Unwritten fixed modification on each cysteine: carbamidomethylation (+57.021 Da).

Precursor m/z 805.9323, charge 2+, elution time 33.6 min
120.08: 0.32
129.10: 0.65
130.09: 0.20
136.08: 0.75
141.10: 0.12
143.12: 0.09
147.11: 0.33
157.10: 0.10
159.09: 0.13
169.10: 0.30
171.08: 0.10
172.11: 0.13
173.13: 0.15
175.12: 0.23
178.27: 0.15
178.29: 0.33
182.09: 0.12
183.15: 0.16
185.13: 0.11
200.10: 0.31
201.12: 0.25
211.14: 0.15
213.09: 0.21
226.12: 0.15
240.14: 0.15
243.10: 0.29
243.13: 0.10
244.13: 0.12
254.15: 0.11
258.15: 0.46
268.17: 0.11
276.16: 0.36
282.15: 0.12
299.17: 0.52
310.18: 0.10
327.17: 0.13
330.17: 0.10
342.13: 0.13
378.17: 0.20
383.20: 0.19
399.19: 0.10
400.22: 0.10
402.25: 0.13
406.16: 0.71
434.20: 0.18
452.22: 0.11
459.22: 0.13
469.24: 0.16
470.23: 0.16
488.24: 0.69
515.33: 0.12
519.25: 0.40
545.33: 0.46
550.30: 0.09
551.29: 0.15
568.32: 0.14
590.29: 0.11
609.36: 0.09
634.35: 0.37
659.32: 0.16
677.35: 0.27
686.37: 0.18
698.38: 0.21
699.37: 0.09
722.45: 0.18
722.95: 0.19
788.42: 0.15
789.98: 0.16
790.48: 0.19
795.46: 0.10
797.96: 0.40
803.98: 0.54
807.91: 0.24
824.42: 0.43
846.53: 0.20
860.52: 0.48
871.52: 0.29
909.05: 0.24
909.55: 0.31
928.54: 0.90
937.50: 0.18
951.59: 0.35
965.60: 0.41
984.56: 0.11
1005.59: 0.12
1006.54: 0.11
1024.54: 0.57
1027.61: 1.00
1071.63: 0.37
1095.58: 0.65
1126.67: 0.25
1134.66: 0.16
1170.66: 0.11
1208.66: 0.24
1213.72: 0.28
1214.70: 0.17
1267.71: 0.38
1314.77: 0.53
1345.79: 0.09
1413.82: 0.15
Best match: VGSTPWNYLLGLYK, probability 90%
Explained intensity: 10% | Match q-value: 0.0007 | Source protein: Gametogenetin-binding protein 1 (Ggnbp1, Q6K1E7) | Residues: 214-227
Assignments: 129.10 -> a2, 130.09 -> y1-17, 136.08 -> Imm-Y, 147.11 -> y1, 157.10 -> b2, 159.09 -> Imm-W, 226.12 -> b3-18, 244.13 -> b3, 310.18 -> y2, 327.17 -> b4-18

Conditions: Source organism: Mus musculus. The study asks how the NMD endonuclease SMG6 acts in male germ cells and whether it links to the chromatoid body and the piRNA pathway. Testis lysates from adult mice were immunoprecipitated with anti-SMG6, anti-SMG7 or rabbit IgG control, and the bound proteins were identified by mass spectrometry. The sample: material: chromatoid body from testis; genotype: Smg6 germ-cell conditional knockout (Ngn3-Cre); extract: DDX4 immunoprecipitation (chromatoid body isolation). The enzyme used for digestion was trypsin. Spectra were recorded on LTQ Orbitrap Elite using HCD fragmentation.